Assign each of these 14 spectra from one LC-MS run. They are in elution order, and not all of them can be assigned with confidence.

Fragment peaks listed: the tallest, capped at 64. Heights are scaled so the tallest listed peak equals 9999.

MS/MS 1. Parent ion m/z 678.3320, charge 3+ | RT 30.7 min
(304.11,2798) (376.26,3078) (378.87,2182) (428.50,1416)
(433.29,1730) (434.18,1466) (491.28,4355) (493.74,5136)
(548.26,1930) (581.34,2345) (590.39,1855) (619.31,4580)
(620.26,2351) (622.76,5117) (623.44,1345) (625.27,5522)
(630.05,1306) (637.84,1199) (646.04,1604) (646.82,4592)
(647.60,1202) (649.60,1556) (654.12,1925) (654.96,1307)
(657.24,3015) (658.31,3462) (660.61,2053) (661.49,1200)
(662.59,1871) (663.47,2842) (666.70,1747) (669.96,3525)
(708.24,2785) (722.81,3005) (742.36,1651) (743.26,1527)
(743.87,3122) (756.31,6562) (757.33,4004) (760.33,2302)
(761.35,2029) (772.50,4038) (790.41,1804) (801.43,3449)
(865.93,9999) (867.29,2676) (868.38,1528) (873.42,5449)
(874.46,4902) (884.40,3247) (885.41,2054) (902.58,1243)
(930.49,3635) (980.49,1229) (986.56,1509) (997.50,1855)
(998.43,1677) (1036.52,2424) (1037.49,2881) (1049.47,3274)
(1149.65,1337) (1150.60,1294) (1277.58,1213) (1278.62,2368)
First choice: [+229.1629]-EQS[+27.9949]GTIYLQHADEER (60%) / [+229.1629]-EQSGT[+27.9949]IYLQHADEER (30%)
The site of the modification is ambiguous.
Explained peaks (first sequence): y(6) 756.31 | b(6) 873.42 | y(5) 619.31 | y(6) iso1 757.33 | y(7) 884.40 | b(11)^2 743.87 | y(2) 304.11 | b(7) 1036.52 | y(5) iso1 620.26 | b(5) 760.33 | y(6)^2 378.87 | y(7) iso1 885.41 | y(4) 548.26 | y(8) 997.50 | y(3) 433.29 | b(5)-H2O 742.36 | b(8) 1149.65 | b(9) 1277.58

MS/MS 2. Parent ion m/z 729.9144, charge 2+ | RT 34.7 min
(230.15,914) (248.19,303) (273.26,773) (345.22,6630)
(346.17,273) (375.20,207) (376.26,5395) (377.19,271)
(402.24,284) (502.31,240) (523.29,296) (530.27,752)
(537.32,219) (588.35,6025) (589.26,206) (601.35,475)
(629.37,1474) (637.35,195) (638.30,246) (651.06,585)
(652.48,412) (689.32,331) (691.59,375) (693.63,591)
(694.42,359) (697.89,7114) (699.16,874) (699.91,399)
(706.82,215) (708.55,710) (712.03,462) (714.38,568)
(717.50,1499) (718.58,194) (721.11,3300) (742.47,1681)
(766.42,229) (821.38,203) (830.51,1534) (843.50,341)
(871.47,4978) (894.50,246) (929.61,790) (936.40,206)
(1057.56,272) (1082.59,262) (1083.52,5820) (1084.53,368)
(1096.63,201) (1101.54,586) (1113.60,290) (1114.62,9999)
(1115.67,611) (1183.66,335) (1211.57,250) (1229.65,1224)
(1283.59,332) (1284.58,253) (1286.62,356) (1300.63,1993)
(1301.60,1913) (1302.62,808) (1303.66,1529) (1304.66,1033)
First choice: [+229.1629]-N[+0.9840]GQVIEPDK[+229.1629] (99%)
Precursor mass error: +0.7 ppm | Backbone bonds with an ion: 7 of 8
Explained peaks: y(8) 1114.62 | b(1) 345.22 | y(3) 588.35 | b(8) 1083.52 | y(1) 376.26 | b(6) 871.47 | parent-H2O^2 721.11 | b(5) 742.47 | y(5) 830.51 | y(4) 717.50 | b(4) 629.37 | y(6) 929.61 | b(3) 530.27 | y(8) iso1 1115.67 | a(4) 601.35 | b(8) iso1 1084.53 | a(6) 843.50 | b(2) 402.24 | y(7) 1057.56 | y(1) iso1 377.19 | a(3) 502.31 | y(3) iso1 589.26 | y(8)-H2O 1096.63 | y(4) iso1 718.58

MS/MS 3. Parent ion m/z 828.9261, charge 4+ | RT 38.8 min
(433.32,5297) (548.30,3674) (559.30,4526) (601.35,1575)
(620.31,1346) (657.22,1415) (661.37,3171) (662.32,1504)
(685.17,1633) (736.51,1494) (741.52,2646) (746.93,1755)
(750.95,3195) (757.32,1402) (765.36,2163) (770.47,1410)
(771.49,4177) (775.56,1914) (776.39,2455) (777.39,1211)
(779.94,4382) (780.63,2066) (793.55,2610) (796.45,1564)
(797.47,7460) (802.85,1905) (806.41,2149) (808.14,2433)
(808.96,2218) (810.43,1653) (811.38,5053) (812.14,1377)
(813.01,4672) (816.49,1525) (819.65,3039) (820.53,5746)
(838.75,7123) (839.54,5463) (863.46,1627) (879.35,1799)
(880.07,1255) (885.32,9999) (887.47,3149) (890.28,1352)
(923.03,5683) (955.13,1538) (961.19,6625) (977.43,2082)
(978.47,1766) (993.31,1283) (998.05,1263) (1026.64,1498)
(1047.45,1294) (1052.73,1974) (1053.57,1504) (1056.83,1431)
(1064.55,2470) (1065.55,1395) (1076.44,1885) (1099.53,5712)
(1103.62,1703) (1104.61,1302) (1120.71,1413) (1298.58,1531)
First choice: [+229.1629]-STSNGVNGEWGK[+229.1629]PPNQHSNSDIN[+0.9840]GK[+229.1629] (99%)
Precursor mass error: +0.4 ppm | Backbone bonds with an ion: 12 of 24
Explained peaks: b(12)^2 838.75 | y(2) 433.32 | y(3) 548.30 | y(4) 661.37 | y(13)^2 819.65 | y(8) 1064.55 | y(5) 776.39 | y(7) 977.43 | y(6) 863.46 | y(9)^2 or b(4)-H2O 601.35 | y(4) iso1 662.32 | y(15)^2 1026.64 | b(16)^2 1056.83 | y(8) iso1 1065.55 | y(14)^2 998.05 | y(20)^3 880.07 | y(5) iso1 777.39

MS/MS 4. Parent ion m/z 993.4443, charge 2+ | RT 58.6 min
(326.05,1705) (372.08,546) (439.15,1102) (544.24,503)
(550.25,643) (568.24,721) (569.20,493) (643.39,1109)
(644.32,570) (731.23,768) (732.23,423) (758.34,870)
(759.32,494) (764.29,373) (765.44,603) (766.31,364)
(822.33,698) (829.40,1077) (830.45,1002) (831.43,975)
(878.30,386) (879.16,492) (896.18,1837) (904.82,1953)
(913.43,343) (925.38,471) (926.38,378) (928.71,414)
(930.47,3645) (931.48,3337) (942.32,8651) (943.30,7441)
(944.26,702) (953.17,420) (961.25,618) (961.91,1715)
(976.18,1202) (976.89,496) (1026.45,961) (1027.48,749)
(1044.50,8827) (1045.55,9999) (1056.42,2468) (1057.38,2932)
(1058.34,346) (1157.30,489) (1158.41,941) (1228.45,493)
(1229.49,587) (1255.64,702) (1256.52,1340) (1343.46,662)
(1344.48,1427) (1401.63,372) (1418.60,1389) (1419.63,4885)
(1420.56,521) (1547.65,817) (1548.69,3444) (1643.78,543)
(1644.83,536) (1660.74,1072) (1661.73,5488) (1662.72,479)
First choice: [+229.1629]-AQDVDATNPNYEIM[+15.9949]C[+57.0215] (99%)
Precursor mass error: +1.6 ppm | Backbone bonds with an ion: 10 of 14
Explained peaks: b(8) 1044.50 | y(7) 942.32 | b(7) 930.47 | y(8) 1056.42 | y(2) 326.05 | b(11) 1418.60 | b(4) 643.39 | y(3) 439.15 | b(6) 829.40 | b(13) 1660.74 | b(8)-H2O 1026.45 | b(5) 758.34 | b(12) 1547.65 | y(5) 731.23 | y(4) 568.24 | b(10) 1255.64 | y(11) 1343.46 | y(4)-H2O 550.25 | b(4) iso1 644.32 | b(13)-NH3 1643.78 | b(13)-NH3 iso1 1644.83 | b(3) 544.24 | b(5) iso1 759.32 | y(10) 1228.45 | y(9) 1157.30 | y(7)-NH3 925.38 | y(5) iso1 732.23 | b(11)-NH3 1401.63 | b(7)-NH3 913.43

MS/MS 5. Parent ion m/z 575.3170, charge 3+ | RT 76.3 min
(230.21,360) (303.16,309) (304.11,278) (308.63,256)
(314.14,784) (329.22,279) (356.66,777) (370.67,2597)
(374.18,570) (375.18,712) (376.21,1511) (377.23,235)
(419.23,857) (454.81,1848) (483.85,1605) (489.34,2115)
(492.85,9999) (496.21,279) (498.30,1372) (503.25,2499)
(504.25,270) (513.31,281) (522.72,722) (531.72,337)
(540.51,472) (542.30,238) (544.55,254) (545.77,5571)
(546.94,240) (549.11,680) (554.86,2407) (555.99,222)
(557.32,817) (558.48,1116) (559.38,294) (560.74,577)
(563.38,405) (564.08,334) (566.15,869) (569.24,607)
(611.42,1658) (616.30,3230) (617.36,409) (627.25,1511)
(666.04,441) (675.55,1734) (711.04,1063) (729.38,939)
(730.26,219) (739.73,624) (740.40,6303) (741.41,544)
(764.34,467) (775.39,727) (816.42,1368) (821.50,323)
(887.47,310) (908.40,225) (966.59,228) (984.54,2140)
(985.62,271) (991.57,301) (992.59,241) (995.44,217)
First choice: [+229.1629]-HEMLPASLIQAQ[+0.9840]R (65%) / [+229.1629]-HEMLPASLIQ[+0.9840]AQR (30%)
The site of the modification is ambiguous.
Explained peaks (first sequence): y(9)^2 492.85 | b(4) 740.40 | b(8)-H2O^2 545.77 | y(5) 616.30 | b(4)^2 370.67 | y(4) 503.25 | b(8)^2 554.86 | y(9) 984.54 | b(7)-H2O^2 489.34 | b(6)^2 454.81 | b(10)^2 675.55 | b(9)^2 611.42 | y(9)-H2O^2 483.85 | b(3) 627.25 | b(7)^2 498.30 | y(7) 816.42 | b(11)^2 711.04 | y(6) 729.38 | b(5)^2 419.23 | b(3)^2 314.14 | b(12)^2 775.39 | y(3) 375.18 | b(4) iso1 741.41 | y(5) iso1 617.36 | y(8) 887.47 | b(2) 496.21 | y(9) iso1 985.62 | y(4) iso1 504.25 | y(5)^2 308.63 | b(6) 908.40 | y(6) iso1 730.26 | b(7) 995.44

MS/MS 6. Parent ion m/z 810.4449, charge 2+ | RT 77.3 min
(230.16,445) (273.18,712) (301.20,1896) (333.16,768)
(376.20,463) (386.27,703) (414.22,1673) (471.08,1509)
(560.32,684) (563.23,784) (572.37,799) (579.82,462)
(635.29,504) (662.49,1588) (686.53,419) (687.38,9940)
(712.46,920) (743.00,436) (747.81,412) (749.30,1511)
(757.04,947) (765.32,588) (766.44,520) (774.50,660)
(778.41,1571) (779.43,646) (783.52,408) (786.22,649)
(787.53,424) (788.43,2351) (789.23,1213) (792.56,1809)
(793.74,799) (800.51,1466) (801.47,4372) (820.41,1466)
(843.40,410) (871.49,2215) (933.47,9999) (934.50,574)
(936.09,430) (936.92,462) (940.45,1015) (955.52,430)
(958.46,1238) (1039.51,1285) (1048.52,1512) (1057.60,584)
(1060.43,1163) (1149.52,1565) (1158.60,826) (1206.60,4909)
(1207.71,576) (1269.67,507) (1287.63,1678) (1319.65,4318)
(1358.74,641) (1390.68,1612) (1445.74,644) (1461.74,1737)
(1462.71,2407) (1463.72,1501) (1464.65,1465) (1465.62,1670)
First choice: [+229.1629]-ALGTDIASVTEASR (99%)
Precursor mass error: +1.4 ppm | Backbone bonds with an ion: 13 of 13
Explained peaks: y(9) 933.47 | b(5) 687.38 | y(12) 1206.60 | parent-H2O^2 801.47 | y(13) 1319.65 | b(7) 871.49 | b(1) 301.20 | b(11) 1287.63 | b(2) 414.22 | y(6) 662.49 | y(11) 1149.52 | y(10) 1048.52 | y(7) 749.30 | b(6) 800.51 | y(8) 820.41 | b(9)-H2O 1039.51 | b(8) 958.46 | b(8)-H2O 940.45 | b(10) 1158.60 | b(4) 572.37 | y(5) 563.23 | y(3) 333.16 | a(1) 273.18 | a(2) 386.27 | b(13) 1445.74 | b(12) 1358.74 | b(9) 1057.60 | y(12) iso1 1207.71 | y(9) iso1 934.50 | b(11)-H2O 1269.67 | a(7) 843.40

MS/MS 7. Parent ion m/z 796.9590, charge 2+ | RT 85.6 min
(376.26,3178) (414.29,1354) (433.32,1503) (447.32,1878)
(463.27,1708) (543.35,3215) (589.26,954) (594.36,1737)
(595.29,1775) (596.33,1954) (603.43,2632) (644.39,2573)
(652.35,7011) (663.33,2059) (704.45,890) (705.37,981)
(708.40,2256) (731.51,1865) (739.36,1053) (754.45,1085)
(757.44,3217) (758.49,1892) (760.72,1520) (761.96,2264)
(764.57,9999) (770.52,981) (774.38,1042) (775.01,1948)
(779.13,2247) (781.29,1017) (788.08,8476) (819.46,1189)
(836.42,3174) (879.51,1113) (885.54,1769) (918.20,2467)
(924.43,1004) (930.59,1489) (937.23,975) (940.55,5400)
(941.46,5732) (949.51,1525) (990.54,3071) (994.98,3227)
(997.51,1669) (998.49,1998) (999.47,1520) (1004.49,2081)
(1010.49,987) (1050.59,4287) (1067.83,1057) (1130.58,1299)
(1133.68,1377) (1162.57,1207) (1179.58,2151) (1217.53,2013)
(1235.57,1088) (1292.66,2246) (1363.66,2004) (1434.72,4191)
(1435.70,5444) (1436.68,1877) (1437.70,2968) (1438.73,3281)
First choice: [+229.1629]-ALETIQNMSK[+229.1629] (99%)
Precursor mass error: +1.6 ppm | Backbone bonds with an ion: 9 of 9
Explained peaks: parent-H2O^2 788.08 | y(7) 1050.59 | b(5) 757.44 | b(3) 543.35 | y(1) 376.26 | y(5) 836.42 | b(4) 644.39 | y(4) 708.40 | y(9) 1292.66 | y(8) 1179.58 | b(9) 1217.53 | b(5) iso1 758.49 | b(6) 885.54 | y(3) 594.36 | y(2) 463.27 | y(6) 949.51 | b(2) 414.29 | b(8) 1130.58 | y(8)-NH3 1162.57 | y(5)-NH3 819.46 | b(5)-H2O 739.36

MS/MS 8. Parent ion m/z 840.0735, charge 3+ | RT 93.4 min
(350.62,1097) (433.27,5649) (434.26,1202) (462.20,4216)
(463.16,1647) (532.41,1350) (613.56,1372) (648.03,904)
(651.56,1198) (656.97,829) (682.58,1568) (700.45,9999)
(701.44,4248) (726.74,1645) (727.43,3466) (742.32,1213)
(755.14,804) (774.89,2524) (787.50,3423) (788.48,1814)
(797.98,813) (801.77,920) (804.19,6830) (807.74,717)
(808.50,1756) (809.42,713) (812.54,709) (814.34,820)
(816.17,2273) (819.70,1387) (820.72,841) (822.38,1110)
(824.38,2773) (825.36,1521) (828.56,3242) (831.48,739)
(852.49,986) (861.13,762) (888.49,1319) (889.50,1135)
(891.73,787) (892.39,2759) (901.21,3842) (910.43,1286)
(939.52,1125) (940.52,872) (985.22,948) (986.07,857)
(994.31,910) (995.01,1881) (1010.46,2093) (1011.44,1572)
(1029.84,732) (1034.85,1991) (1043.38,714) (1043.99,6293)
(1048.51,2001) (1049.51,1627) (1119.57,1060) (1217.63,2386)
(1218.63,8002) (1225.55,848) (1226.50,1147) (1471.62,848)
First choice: [+229.1629]-SSS[+79.9663]GPVWSGASSAC[+57.0215]TSPAVGK[+229.1629] (45%) / [+229.1629]-SS[+79.9663]SGPVWSGASSAC[+57.0215]TSPAVGK[+229.1629] (40%) / [+229.1629]-S[+79.9663]SSGPVWSGASSAC[+57.0215]TSPAVGK[+229.1629] (15%)
The site of the modification is ambiguous.
Explained peaks (first sequence): y(5) 700.45 | y(2) 433.27 | y(5) iso1 701.44 | b(16)-H2O^2 901.21 | y(6) 787.50 | b(6) 824.38 | b(14)^2 816.17 | b(7) 1010.46 | y(8) 1048.51 | y(6) iso1 788.48 | y(8) iso1 1049.51 | b(7) iso1 1011.44 | b(6) iso1 825.36 | b(10)^2 613.56 | y(3) 532.41 | y(7) 888.49 | y(2) iso1 434.26 | b(12)-H3PO4^2 651.56 | y(9) 1119.57 | b(18)^2 or b(19)-H3PO4^2 994.31 | b(10) 1225.55 | b(11)^2 656.97 | y(14)^2 755.14 | b(16)-H3PO4^2 861.13 | b(19)^2 1043.38

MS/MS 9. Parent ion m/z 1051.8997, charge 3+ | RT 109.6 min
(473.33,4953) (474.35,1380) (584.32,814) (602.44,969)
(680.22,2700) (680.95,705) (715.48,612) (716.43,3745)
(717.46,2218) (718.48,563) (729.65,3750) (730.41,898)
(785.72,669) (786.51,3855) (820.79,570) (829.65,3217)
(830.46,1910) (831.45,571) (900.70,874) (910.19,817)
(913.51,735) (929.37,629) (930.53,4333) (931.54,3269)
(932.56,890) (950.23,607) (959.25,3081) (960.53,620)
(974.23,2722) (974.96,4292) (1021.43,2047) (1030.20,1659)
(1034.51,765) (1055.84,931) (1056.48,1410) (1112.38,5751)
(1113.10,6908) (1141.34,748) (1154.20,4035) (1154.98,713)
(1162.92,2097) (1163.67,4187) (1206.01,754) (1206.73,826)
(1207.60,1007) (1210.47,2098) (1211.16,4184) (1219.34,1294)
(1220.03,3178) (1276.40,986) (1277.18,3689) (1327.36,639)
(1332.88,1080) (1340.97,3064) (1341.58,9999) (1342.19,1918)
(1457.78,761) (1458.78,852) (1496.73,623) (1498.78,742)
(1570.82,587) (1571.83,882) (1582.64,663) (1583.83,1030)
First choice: [+229.1629]-SK[+229.1629]PESNEQVLSC[+57.0215]EYITLNEPK[+229.1629] via the M+1 peak (80%) / [+229.1629]-SK[+229.1629]PESN[+0.9840]EQVLSC[+57.0215]EYITLNEPK[+229.1629] (10%) / [+229.1629]-SK[+229.1629]PESNEQVLSC[+57.0215]EYITLN[+0.9840]EPK[+229.1629] (5%)
The 1 Da shift has two readings: isotope or deamidation.
Explained peaks (first sequence): b(15)^2 1112.38 | y(2) 473.33 | y(6) 930.53 | b(9)^2 729.65 | y(4) 716.43 | y(6) iso1 931.54 | y(5) or b(11)^2 829.65 | b(19)^2 1340.97 | b(13)^2 974.23 | b(8)^2 680.22 | y(4) iso1 717.46 | b(16)^2 1162.92 | y(2) iso1 474.35 | b(17)^2 1219.34 | b(18)^2 1276.40 | y(3) 602.44 | b(14)^2 1055.84 | b(4) or b(12)-H2O^2 900.70 | b(9) iso1 1458.78 | y(8) 1206.73 | y(3)-H2O 584.32 | b(9) 1457.78 | y(6)-NH3 913.51 | y(11) 1582.64 | b(10) 1570.82

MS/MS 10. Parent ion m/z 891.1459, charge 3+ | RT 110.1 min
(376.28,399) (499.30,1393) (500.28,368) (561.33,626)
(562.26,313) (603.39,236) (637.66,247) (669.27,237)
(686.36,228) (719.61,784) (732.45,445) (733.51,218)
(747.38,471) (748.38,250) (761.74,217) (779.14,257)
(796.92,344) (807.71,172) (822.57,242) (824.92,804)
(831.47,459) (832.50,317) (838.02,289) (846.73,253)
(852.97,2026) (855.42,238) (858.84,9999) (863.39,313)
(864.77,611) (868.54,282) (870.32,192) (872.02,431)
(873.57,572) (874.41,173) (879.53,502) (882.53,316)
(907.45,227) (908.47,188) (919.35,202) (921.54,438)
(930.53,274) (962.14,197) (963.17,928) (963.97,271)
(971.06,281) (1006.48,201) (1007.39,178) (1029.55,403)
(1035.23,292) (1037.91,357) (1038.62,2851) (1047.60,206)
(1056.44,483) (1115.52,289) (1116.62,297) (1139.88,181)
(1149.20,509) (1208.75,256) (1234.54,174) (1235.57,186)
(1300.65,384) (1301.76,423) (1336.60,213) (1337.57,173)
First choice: [+229.1629]-TVS[+79.9663]PGSVSPIHGQGQVVENLK[+229.1629] (60%) / [+229.1629]-TVSPGSVS[+79.9663]PIHGQGQVVENLK[+229.1629] (25%) / [+229.1629]-TVSPGS[+79.9663]VSPIHGQGQVVENLK[+229.1629] (5%)
The site of the modification is ambiguous.
Explained peaks (first sequence): parent-H3PO4^3 858.84 | b(3)-H3PO4 499.30 | y(13)^2 824.92 | y(11)^2 719.61 | y(5) 831.47 | y(4) 732.45 | y(1) 376.28 | y(10) 1300.65 | b(3)-H3PO4 iso1 500.28 | y(5) iso1 832.50 | b(18)^2 1035.23 | y(8) 1115.52 | y(6) 930.53 | b(11)-H3PO4^2 637.66 | b(15)-H3PO4^2 822.57 | y(3) 603.39 | y(4) iso1 733.51 | b(8)-H2O 1006.48 | b(10) 1234.54

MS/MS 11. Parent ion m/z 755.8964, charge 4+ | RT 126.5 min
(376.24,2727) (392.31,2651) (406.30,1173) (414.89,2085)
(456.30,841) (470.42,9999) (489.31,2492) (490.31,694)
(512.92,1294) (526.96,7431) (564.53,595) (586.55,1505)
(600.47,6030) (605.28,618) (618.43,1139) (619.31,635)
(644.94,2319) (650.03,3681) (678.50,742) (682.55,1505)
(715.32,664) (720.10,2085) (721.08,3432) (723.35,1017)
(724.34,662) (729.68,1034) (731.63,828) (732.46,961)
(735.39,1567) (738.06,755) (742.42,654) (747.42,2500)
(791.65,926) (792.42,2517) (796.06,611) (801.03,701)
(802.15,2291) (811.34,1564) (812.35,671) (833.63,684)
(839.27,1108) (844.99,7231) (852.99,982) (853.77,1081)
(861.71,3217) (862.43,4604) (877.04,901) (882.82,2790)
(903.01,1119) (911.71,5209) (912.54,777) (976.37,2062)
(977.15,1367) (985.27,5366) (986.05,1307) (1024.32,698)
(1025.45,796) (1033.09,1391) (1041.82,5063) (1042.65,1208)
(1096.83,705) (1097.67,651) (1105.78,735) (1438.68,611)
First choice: [+229.1629]-YPDS[-18.0106]HQLFVGNLPHDIDENELK[+229.1629] (55%) / [+229.1629]-YPD[-18.0106]SHQLFVGNLPHDIDENELK[+229.1629] (30%)
The site of the modification is ambiguous.
Explained peaks (first sequence): b(6)^2 470.42 | b(7)^2 526.96 | b(8)^2 600.47 | y(15)^2 985.27 | y(14)^2 911.71 | y(16)^2 1041.82 | y(13)^2 862.43 | b(9)^2 650.03 | b(17)^3 721.08 | y(1) 376.24 | y(2) 489.31 | b(15)^3 644.94 | y(10)^2 720.10 | y(6) 976.37 | b(11)^2 735.39 | b(5) 811.34 | b(16)^3 682.55 | b(5)^2 406.30 | y(3) 618.43 | y(13)-H2O^2 852.99 | y(4) 732.46 | b(10)^2 678.50 | y(17)^2 1105.78 | y(12)^2 833.63 | b(5) iso1 812.35 | b(3) 605.28 | y(10) 1438.68

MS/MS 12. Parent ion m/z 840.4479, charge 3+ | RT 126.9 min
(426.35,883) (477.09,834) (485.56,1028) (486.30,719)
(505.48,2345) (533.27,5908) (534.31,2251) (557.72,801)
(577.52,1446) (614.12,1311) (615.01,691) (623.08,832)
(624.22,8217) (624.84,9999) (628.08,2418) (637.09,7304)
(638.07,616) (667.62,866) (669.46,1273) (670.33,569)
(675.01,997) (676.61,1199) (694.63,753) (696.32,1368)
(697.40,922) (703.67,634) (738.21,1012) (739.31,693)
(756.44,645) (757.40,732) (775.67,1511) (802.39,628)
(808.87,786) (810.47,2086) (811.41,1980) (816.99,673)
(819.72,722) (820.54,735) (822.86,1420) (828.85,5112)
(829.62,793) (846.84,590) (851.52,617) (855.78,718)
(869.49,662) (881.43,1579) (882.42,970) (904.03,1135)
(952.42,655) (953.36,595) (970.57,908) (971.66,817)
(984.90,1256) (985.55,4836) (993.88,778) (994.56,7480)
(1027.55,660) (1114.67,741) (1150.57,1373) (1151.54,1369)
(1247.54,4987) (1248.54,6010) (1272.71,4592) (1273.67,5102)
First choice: [+229.1629]-ALAALSLTGSGTPPTAANYPSSSR (99%)
Precursor mass error: -0.5 ppm | Backbone bonds with an ion: 14 of 23
Explained peaks: y(12)^2 624.22 | b(12)^2 637.09 | y(5) 533.27 | y(12) 1247.54 | b(12) 1272.71 | b(12)-H2O^2 628.08 | y(5) iso1 534.31 | y(7) 810.47 | y(8) 881.43 | y(16)^2 or b(15)-H2O^2 775.67 | y(11) 1150.57 | y(6) 696.32 | b(5) 669.46 | b(13)-H2O^2 676.61 | y(13)^2 675.01 | b(8) 970.57 | b(10) 1114.67 | y(17)-H2O^2 816.99 | b(7) 869.49 | b(9) 1027.55 | y(9) 952.42 | b(6) 756.44 | b(7)-H2O 851.52 | b(5) iso1 670.33

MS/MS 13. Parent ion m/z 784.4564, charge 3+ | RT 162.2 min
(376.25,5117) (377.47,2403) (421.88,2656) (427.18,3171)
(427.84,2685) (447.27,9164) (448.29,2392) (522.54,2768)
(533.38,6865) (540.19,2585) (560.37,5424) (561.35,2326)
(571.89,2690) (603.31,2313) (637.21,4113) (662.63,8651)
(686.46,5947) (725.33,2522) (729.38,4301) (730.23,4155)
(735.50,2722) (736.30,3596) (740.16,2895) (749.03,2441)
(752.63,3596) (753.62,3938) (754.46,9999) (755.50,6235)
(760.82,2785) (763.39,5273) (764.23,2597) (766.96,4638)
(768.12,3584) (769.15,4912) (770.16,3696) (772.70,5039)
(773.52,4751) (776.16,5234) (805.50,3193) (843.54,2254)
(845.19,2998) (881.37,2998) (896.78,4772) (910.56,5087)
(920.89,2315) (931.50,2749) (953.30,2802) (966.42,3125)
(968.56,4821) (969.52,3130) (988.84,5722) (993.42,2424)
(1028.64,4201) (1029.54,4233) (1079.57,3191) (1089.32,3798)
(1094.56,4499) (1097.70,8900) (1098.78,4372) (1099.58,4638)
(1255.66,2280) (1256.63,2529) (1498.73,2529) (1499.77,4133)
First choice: [+229.1629]-FGVPVIADGGIQN[+0.9840]VGHIAK[+229.1629] (95%)
Precursor mass error: +2.5 ppm | Backbone bonds with an ion: 12 of 18
Explained peaks: y(5) 754.46 | y(2) 447.27 | y(11)^2 662.63 | b(3) 533.38 | b(18)^2 988.84 | y(3) 560.37 | y(1) 376.25 | y(7) 968.56 | b(16)^2 896.78 | b(5) 729.38 | b(8) 1028.64 | y(7) iso1 969.52 | b(17)^2 953.30 | b(10)^2 571.89 | b(6)^2 421.88 | b(13) 1498.73 | y(2) iso1 448.29 | y(3) iso1 561.35 | b(11) 1255.66

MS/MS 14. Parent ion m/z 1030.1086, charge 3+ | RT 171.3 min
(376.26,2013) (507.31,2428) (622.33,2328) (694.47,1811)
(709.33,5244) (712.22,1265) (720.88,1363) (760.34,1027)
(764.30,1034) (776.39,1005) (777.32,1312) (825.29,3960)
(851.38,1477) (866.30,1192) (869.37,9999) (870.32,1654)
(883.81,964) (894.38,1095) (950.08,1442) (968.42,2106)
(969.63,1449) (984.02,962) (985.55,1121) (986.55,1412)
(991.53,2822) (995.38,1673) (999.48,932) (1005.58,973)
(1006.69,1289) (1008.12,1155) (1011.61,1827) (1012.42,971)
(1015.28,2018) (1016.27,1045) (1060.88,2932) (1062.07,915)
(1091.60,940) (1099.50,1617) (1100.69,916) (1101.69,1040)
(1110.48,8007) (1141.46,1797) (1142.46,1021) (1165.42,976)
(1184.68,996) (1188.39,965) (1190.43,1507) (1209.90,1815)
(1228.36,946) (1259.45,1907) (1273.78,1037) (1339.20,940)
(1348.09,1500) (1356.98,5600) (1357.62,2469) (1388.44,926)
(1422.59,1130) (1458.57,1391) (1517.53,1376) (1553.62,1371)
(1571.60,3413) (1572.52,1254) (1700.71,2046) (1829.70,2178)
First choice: [+229.1629]-S[+79.9663]PSMISNDSETLEEC[+57.0215]MVC[+57.0215]SDMK[+229.1629] (45%) / [+229.1629]-SPS[+79.9663]MISNDSETLEEC[+57.0215]MVC[+57.0215]SDMK[+229.1629] (45%)
The site of the modification is ambiguous.
Explained peaks (first sequence): y(5) 869.37 | b(17)^2 1110.48 | b(21)^2 1356.98 | y(4) 709.33 | b(5) 825.29 | b(12) 1571.60 | b(16)^2 1060.88 | b(10) 1357.62 | y(2) 507.31 | y(3) 622.33 | b(14) 1829.70 | y(6) 968.42 | b(13) 1700.71 | y(1) 376.26 | y(8) 1259.45 | b(8) 1141.46 | b(15)^2 995.38 | y(5) iso1 870.32 | y(7) 1099.50 | b(18)^2 1190.43 | b(21)-H2O^2 1348.09 | b(15)-H2O^2 986.55 | b(11) 1458.57 | y(10) 1517.53 | b(12)-H2O 1553.62 | b(11)-H2O^2 720.88 | b(12)-H2O^2 777.32 | b(4) 712.22 | b(12) iso1 1572.52 | y(12)^2 or b(14)-H3PO4^2 866.30 | b(6)-H2O 894.38 | b(8) iso1 1142.46 | b(9) 1228.36 | y(9) 1388.44 | y(7) iso1 1100.69

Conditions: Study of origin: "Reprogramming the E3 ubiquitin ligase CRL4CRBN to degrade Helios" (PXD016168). The sample analysed here came from Homo sapiens. Sample details: run type: fraction series; strain: Jurkat; material: cells; health: T-cell acute lymphoblastic leukemia cell line; time: 4 hours; tmt channels: vehicle (DMSO) x3, ALV1 1 µM, ALV2 1 µM; fraction: 4. Protease used: trypsin. MS instrument: Orbitrap Fusion Lumos | fragmentation: CID. MS2 resolution: low (0.5 m/z tolerance).